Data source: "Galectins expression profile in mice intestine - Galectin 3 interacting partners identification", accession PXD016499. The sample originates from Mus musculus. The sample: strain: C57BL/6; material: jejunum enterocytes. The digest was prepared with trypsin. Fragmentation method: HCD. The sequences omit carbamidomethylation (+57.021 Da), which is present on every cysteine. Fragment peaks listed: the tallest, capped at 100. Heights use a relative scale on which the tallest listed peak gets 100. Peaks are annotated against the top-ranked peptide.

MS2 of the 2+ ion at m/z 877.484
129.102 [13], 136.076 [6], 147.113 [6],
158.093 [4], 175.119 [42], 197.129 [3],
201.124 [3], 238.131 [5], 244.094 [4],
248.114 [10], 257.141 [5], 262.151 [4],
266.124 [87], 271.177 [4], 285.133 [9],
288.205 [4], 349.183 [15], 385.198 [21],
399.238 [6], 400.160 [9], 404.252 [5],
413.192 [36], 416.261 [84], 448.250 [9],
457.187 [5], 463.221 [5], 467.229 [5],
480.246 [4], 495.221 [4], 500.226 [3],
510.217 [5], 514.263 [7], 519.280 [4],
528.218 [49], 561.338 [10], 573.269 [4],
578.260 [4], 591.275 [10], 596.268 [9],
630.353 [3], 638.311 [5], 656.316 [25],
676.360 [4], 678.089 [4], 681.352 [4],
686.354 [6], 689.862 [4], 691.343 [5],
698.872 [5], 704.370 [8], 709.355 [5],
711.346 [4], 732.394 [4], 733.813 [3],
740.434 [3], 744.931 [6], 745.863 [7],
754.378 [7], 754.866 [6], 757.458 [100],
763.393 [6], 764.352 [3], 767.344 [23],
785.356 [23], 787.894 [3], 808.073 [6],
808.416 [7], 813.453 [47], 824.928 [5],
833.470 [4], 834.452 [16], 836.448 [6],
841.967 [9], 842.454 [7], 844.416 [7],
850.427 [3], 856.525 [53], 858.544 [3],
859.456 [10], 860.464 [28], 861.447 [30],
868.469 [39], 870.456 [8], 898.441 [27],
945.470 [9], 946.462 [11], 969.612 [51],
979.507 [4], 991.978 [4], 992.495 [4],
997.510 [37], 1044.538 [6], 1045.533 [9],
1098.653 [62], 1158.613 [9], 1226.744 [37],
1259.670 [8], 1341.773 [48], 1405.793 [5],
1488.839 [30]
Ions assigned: y1 = 175.119; y2 = 262.151; y3 = 349.183; y4 = 448.250; y5 = 561.338; y7 = 757.458; y8 = 856.525; y9 = 969.612; y10 = 1098.653; y11 = 1226.744; y12 = 1341.773; y13 = 1488.839; y13++ = 744.931; y14++ = 813.453; y15++ = 841.967; b3 = 266.124; b4 = 413.192; b5 = 528.218; b6 = 656.316; b7 = 785.356; b8 = 898.441; b9 = 997.510; b13 = 1405.793; y1-NH3 = 158.093; y7-NH3 = 740.434; b3-H2O = 248.114; b6-H2O = 638.311; b7-H2O = 767.344; b9-H2O = 979.507; a3 = 238.131; a4 = 385.198; a5 = 500.226; precursor-H2O++ = 868.469; internal VP = 197.129; internal HF-CO = 257.141; internal HF = 285.133; internal HFD = 400.160
Best hit: AGHFDKEIVPVLVSSR, 99%
Formula: C79H128N22O23; Calculated mass: 1752.9523 Da; Bonds covered: 14 of 15; Measured neutral mass: 1752.953 Da